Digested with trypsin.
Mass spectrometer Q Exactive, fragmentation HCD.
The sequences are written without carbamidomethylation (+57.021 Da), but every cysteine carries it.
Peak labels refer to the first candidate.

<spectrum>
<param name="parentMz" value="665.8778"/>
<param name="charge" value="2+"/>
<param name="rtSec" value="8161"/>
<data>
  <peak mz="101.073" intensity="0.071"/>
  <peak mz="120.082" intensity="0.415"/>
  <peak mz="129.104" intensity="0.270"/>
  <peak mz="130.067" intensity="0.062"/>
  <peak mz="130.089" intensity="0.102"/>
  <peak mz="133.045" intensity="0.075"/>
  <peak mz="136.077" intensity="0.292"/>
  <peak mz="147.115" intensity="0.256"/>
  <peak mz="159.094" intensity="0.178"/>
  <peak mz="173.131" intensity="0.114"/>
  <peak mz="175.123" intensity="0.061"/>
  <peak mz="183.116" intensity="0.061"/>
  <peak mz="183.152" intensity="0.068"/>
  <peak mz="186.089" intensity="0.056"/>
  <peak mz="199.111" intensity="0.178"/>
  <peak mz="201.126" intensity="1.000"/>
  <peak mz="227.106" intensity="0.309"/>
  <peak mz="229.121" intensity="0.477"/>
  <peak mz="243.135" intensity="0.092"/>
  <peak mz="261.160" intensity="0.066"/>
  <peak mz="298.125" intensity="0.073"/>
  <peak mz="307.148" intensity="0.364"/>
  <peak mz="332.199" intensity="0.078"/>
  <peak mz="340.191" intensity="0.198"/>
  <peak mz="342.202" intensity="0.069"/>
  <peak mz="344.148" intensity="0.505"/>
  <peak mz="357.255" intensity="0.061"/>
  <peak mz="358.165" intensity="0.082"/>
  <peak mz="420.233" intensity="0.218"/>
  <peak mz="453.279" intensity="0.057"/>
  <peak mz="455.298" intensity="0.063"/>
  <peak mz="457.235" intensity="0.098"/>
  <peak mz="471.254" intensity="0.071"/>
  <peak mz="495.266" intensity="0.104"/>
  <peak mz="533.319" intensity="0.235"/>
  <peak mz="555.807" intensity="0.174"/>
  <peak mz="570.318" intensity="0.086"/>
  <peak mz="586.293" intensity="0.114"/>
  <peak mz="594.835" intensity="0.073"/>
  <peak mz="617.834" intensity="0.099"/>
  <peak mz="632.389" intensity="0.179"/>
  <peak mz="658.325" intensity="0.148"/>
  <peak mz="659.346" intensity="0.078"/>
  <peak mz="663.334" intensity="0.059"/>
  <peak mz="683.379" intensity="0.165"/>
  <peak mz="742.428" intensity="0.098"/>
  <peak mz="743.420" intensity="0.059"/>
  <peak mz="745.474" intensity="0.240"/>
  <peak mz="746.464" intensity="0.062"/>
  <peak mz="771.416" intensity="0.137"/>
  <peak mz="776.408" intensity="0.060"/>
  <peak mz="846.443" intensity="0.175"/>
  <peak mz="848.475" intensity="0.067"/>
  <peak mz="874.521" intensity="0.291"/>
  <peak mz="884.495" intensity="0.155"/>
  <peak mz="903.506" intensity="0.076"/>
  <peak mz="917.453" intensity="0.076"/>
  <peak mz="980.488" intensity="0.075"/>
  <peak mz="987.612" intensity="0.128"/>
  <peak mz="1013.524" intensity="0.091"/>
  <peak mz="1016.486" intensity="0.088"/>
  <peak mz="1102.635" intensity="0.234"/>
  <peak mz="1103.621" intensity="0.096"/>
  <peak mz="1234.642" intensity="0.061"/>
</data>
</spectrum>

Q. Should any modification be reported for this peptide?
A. Nope.

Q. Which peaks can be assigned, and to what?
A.
* 129.104 = y(1)-H2O
* 130.089 = y(1)-NH3
* 133.045 = immonium C(cam)
* 147.115 = y(1)
* 201.126 = a(2)
* 229.121 = b(2)
* 243.135 = int. LE
* 307.148 = y(2)
* 344.148 = b(3)
* 358.165 = int. DLE
* 420.233 = y(3)
* 457.235 = b(4)
* 471.254 = int. LDLE
* 533.319 = y(4)
* 632.389 = y(5)
* 745.474 = y(6)
* 874.521 = y(7)
* 987.612 = y(8)
* 1102.635 = y(9)

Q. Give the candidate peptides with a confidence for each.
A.
1) DLDLELVLLCK [0.99]

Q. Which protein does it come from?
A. Interleukin enhancer-binding factor 3 (ILF3, Q12906), residues 107 to 117.

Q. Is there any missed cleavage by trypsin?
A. Missed sites: 0.